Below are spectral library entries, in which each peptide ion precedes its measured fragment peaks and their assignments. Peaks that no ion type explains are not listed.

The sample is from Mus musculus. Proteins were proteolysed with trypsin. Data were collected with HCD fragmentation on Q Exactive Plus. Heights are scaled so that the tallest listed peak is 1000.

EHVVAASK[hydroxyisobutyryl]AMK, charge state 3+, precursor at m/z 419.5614
366.1779 1000 [b3+]
267.1092 962 [b2+]
147.1132 571 [y1+]
249.0987 568 [b2-H2O+]
129.1026 411 [y1-H2O+]
349.1922 373 [y3+]
278.1535 366 [y2+]
130.0866 346 [y1-NH3+]
373.2094 326 [internal ASK[hydroxyisobutyryl]]
348.1669 316 [b3-H2O+]
465.2473 311 [b4+]
536.2839 288 [b5+]
650.3575 286 [y5+]
110.0715 189 [immonium H]
302.1713 179 [internal SK[hydroxyisobutyryl]]
563.3233 178 [y4+]
355.1992 162 [internal ASK[hydroxyisobutyryl]-H2O]
447.2355 160 [b4-H2O+]
175.0904 103 [internal AM-CO]
607.3179 102 [b6+]
721.3979 101 [y6+]
104.0532 99 [immonium M]
338.1831 93 [a3+]
632.3463 76 [y5-H2O+]
286.1765 70 [internal K[hydroxyisobutyryl]A]
237.1349 70 [internal HV]
258.1816 63 [internal K[hydroxyisobutyryl]A-CO]
209.1404 62 [internal HV-CO]
518.2721 60 [b5-H2O+]
417.2171 57 [internal K[hydroxyisobutyryl]AM]
284.1626 53 [internal SK[hydroxyisobutyryl]-H2O]
203.0862 48 [internal AM]
352.1985 46 [y6-H2O++]
260.1422 45 [y2-H2O+]
Confidence: 90%

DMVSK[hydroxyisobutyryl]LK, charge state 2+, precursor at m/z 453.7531
219.0805 1000 [a2+]
561.3625 568 [y4+]
660.4316 453 [y5+]
383.2300 321 [internal VSK[hydroxyisobutyryl]-H2O]
302.1718 281 [internal SK[hydroxyisobutyryl]]
260.1976 258 [y2+]
247.0755 252 [b2+]
474.3304 143 [y3+]
147.1133 133 [y1+]
401.2403 121 [internal VSK[hydroxyisobutyryl]]
129.1027 110 [y1-H2O+]
415.2565 107 [internal SK[hydroxyisobutyryl]L]
300.2287 81 [internal K[hydroxyisobutyryl]L-CO]
104.0532 67 [immonium M]
229.0644 63 [b2-H2O+]
130.0867 62 [y1-NH3+]
274.1770 53 [internal SK[hydroxyisobutyryl]-CO]
203.1216 45 [internal MV-CO]
642.4237 45 [y5-H2O+]
284.1612 39 [internal SK[hydroxyisobutyryl]-H2O]
242.1876 38 [y2-H2O+]
543.3574 31 [y4-H2O+]
328.2244 28 [internal K[hydroxyisobutyryl]L]
514.3248 15 [internal VSK[hydroxyisobutyryl]L]
397.2466 13 [internal SK[hydroxyisobutyryl]L-H2O]
187.1079 13 [internal VS]
231.1163 10 [internal MV]
Confidence: 90%

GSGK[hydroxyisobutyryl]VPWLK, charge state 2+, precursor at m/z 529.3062
543.3311 1000 [y4+]
284.1399 458 [internal PW]
642.3986 410 [y5+]
147.1132 285 [y1+]
260.1974 252 [y2+]
397.2242 221 [internal PWL]
272.1594 172 [internal GK[hydroxyisobutyryl]]
130.0865 162 [y1-NH3+]
446.2760 150 [y3+]
256.1451 149 [internal PW-CO]
117.0661 125 [a2+]
129.1025 124 [y1-H2O+]
145.0613 113 [b2+]
913.5493 99 [y7+]
359.1934 88 [internal SGK[hydroxyisobutyryl]]
416.2130 86 [b4+]
398.2024 85 [b4-H2O+]
184.0720 62 [b3-H2O+]
383.2103 59 [internal VPW]
159.0920 55 [immonium W]
371.2311 54 [internal GK[hydroxyisobutyryl]V]
286.2132 51 [internal K[hydroxyisobutyryl]V-CO]
127.0505 50 [b2-H2O+]
497.2792 46 [b5-H2O+]
197.1295 39 [internal VP]
856.5294 38 [y6+]
244.1666 35 [internal GK[hydroxyisobutyryl]-CO]
388.2203 35 [a4+]
242.1876 34 [y2-H2O+]
169.1339 34 [internal VP-CO]
341.1835 34 [internal SGK[hydroxyisobutyryl]-H2O]
300.1688 28 [internal WL]
428.7721 21 [y6++]
314.2093 21 [internal K[hydroxyisobutyryl]V]
Confidence: 90%

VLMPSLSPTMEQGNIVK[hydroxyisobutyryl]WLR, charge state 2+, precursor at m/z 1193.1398
213.1603 1000 [b2+]
1657.8766 947 [y13+]
185.1653 680 [a2+]
185.0928 603 [internal PS]
1071.6404 591 [y8+]
1199.6920 537 [y9+]
385.2091 516 [internal PSLS]
280.1660 473 [internal PSL-H2O]
688.4197 447 [y4+]
167.0819 441 [internal PS-H2O]
298.1779 388 [internal PSL]
1328.7460 377 [y10+]
175.1197 364 [y1+]
474.2848 336 [y3+]
787.4885 334 [y5+]
1459.7961 292 [y11+]
157.0976 280 [internal PS-CO]
1744.9171 269 [y14+]
104.0525 197 [immonium M]
201.1243 190 [internal SL]
316.1329 156 [internal MPS]
459.1939 151 [internal PTME]
288.2038 150 [y2+]
829.4532 146 [y13++]
1561.8224 140 [y12+ isotope]
1014.6119 139 [y7+]
312.1372 138 [internal PTM-H2O]
298.1227 136 [internal MPS-H2O]
1021.5392 121 [y17++]
1560.8187 115 [y12+]
229.1001 114 [internal MP]
288.1560 112 [internal SLS]
181.0971 112 [internal PT-H2O]
344.2017 107 [b3+]
900.5762 105 [y6+]
199.1073 104 [internal PT]
171.1126 99 [internal PT-CO]
330.1480 93 [internal PTM]
270.1465 85 [internal SLS-H2O]
201.1052 83 [internal MP-CO]
173.1284 74 [internal SL-CO]
1182.6769 73 [y9-NH3+]
Confidence: 90%

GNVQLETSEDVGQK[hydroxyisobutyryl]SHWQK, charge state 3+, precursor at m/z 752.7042
172.0721 1000 [b2+]
1084.5532 567 [y8+]
271.1408 319 [b3+]
685.3447 258 [y5+]
228.1342 192 [internal VQ]
899.4706 185 [y6+]
461.2528 176 [y3+]
155.0451 170 [b2-NH3+]
808.8951 166 [y13++ isotope]
1298.6495 150 [y10+]
332.1114 150 [internal SED]
1183.6188 138 [y9+]
147.1122 120 [y1+]
433.1566 119 [internal TSED]
254.1139 117 [b3-NH3+]
808.3959 106 [y13++]
598.3123 105 [y4+]
102.0547 96 [immonium E]
110.0709 96 [immonium H]
129.1018 93 [y1-H2O+]
1427.7094 91 [y11+]
189.0872 88 [internal TS]
101.0710 87 [immonium Q]
757.8668 87 [y12++]
258.1455 85 [y2-NH3+]
231.0967 77 [internal ET]
243.1408 76 [a3+]
275.1711 75 [y2+]
199.0719 74 [internal SE-H2O]
624.3094 72 [b6-NH3+]
217.0826 69 [internal SE]
542.7822 69 [y8++]
1066.5358 67 [y8-H2O+]
411.1787 66 [internal SHW]
382.1740 66 [b4-NH3+]
984.9790 65 [y16-NH3++]
130.0862 64 [y1-NH3+]
203.1032 63 [internal ET-CO]
Confidence: 90%

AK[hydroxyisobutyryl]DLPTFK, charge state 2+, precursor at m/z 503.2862
492.2835 1000 [y4+]
720.3958 698 [y6+]
294.1819 476 [y2+]
401.2044 340 [b3+]
129.1026 292 [y1-H2O+]
147.1132 280 [y1+]
120.0812 261 [immonium F]
605.3701 214 [y5+]
286.1770 193 [b2+]
181.0977 173 [internal PT-H2O]
199.1084 172 [internal PT]
269.1497 167 [b2-NH3+]
395.2308 158 [y3+]
130.0867 157 [y1-NH3+]
328.1662 153 [internal PTF-H2O]
474.2745 150 [y4-H2O+]
258.1820 150 [a2+]
330.1667 127 [internal K[hydroxyisobutyryl]D]
443.2513 91 [internal K[hydroxyisobutyryl]DL]
346.1776 78 [internal PTF]
383.1894 73 [b3-H2O+]
268.1664 71 [b2-H2O+]
276.1714 70 [y2-H2O+]
934.5270 63 [y7+]
467.7675 60 [y7++]
458.7633 60 [y7-H2O++]
587.3538 55 [y5-H2O+]
702.3833 49 [y6-H2O+]
427.2213 47 [internal DLPT]
Confidence: 90%